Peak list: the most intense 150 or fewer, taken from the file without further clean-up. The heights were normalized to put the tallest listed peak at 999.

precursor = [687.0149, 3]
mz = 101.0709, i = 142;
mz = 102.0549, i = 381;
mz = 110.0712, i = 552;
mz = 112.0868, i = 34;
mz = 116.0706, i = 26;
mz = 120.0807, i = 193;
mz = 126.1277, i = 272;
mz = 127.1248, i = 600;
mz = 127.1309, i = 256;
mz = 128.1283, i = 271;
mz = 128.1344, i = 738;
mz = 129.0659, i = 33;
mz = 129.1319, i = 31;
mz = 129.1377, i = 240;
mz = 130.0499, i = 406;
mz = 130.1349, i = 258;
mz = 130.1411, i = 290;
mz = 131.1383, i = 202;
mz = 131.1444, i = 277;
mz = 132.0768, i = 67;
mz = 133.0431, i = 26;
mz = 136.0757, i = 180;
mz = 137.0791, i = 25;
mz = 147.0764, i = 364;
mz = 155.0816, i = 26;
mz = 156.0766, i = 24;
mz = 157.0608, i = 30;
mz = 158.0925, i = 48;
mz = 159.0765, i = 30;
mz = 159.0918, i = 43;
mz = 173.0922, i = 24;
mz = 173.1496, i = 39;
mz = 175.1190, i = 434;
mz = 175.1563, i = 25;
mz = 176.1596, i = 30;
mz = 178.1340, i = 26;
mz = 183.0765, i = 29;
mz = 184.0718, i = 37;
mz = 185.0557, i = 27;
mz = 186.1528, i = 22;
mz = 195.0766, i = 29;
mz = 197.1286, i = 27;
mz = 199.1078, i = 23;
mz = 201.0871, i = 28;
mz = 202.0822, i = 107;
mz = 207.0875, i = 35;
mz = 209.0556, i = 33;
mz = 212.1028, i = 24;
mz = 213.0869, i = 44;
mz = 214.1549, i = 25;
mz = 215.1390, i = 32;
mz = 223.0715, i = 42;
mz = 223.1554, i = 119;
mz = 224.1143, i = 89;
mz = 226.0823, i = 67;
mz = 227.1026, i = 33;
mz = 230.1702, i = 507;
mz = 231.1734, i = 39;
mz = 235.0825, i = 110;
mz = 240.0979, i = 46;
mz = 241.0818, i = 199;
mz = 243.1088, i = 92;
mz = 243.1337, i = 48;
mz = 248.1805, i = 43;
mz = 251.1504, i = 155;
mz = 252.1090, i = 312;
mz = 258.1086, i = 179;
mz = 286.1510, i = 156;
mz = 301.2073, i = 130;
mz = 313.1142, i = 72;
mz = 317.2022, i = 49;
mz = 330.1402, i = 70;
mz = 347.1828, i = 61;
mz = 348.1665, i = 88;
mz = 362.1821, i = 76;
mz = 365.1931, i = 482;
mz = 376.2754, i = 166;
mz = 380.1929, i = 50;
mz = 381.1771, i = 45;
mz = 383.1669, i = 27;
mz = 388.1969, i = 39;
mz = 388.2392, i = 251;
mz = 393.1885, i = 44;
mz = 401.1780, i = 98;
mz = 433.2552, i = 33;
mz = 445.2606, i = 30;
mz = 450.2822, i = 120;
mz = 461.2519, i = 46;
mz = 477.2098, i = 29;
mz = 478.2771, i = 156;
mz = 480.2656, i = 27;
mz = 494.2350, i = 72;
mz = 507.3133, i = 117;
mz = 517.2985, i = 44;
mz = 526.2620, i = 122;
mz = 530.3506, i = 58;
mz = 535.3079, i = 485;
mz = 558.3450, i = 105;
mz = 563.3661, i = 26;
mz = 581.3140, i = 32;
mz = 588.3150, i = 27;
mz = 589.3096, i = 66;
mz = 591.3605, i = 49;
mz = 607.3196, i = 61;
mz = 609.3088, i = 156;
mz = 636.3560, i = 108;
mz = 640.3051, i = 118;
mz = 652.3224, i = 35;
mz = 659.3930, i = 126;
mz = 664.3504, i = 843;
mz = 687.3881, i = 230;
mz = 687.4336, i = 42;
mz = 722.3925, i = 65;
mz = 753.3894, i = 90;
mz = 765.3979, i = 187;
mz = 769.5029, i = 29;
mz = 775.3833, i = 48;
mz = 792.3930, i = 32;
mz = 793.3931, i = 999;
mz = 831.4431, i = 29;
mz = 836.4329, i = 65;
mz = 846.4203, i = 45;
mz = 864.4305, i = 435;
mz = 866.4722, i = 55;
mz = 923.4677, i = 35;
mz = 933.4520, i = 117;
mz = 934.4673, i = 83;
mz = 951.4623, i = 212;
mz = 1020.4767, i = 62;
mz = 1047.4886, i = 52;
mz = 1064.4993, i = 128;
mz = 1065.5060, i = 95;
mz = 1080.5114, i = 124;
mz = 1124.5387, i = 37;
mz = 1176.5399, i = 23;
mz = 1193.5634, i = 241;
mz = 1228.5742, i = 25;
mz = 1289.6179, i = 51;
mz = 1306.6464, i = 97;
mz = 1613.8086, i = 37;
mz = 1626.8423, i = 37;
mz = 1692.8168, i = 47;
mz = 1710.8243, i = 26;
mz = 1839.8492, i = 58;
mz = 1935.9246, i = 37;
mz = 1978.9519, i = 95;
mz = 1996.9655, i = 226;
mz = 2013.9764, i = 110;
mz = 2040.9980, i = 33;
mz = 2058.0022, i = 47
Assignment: (+229.16)-ASFEEASNQLINHIEQ
Conf.: secure
Mods: a TMT 6/10/11-plex tag on the N-terminus; Error: +0.4 ppm; Share of listed intensity explained: 69%; Bonds covered: 12 of 15; Source protein: X-ray repair cross-complementing protein 5 (XRCC5, P13010); Residues: 607-622; Organism: Homo sapiens; Observed mass: 2058.023 Da; Cleavage: one end was not made by the enzyme
Identified fragments: {"101.0709": "Q immonium", "102.0549": "E immonium", "110.0712": "H immonium", "120.0807": "F immonium", "126.1277": "tag reporter", "127.1248": "tag reporter", "127.1309": "tag reporter", "128.1283": "tag reporter", "128.1344": "tag reporter", "129.0659": "y1-H2O", "129.1319": "tag reporter", "129.1377": "tag reporter", "130.1349": "tag reporter", "130.1411": "tag reporter", "131.1383": "tag reporter", "131.1444": "tag reporter", "147.0764": "y1", "159.0765": "internal-AS", "173.0922": "internal-EA-CO", "183.0765": "internal-EA-H2O", "184.0718": "internal-SN-H2O", "201.0871": "internal-EA", "202.0822": "internal-SN", "215.1390": "internal-IE-CO", "223.1554": "internal-HI-CO", "224.1143": "internal-NH-CO", "230.1702": "tag ion", "231.1734": "tag ion isotope", "243.1088": "internal-NQ", "243.1337": "internal-IE", "251.1504": "internal-HI", "252.1090": "internal-NH", "258.1086": "y2-H2O", "301.2073": "b1", "330.1402": "internal-SNQ", "362.1821": "internal-HIE-H2O", "365.1931": "internal-INH", "380.1929": "internal-HIE", "388.2392": "b2", "401.1780": "internal-ASNQ", "478.2771": "internal-LINH", "494.2350": "internal-NHIE", "507.3133": "a3", "517.2985": "b3-H2O", "526.2620": "y4", "535.3079": "b3", "636.3560": "a4", "640.3051": "y5", "664.3504": "b4", "753.3894": "y6", "765.3979": "a5", "775.3833": "b5-H2O", "793.3931": "b5", "836.4329": "a6", "846.4203": "b6-H2O", "864.4305": "b6", "866.4722": "y7", "923.4677": "a7", "933.4520": "b7-H2O", "951.4623": "b7", "1047.4886": "b8-H2O", "1176.5399": "b9-NH3", "1193.5634": "b9", "1289.6179": "b10-NH3", "1306.6464": "b10"}

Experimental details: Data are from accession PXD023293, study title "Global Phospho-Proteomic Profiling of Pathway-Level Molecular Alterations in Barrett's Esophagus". Sample organism: Homo sapiens. Sample details: material: esophageal biopsy; multiplexed: Barrett's esophagus, paired adjacent normal and non-Barrett's control biopsies. Digestion of the proteins employed trypsin. Source instrument: Q Exactive HF-X. Fragments with a clear isotope pattern were recalculated as singly charged ions.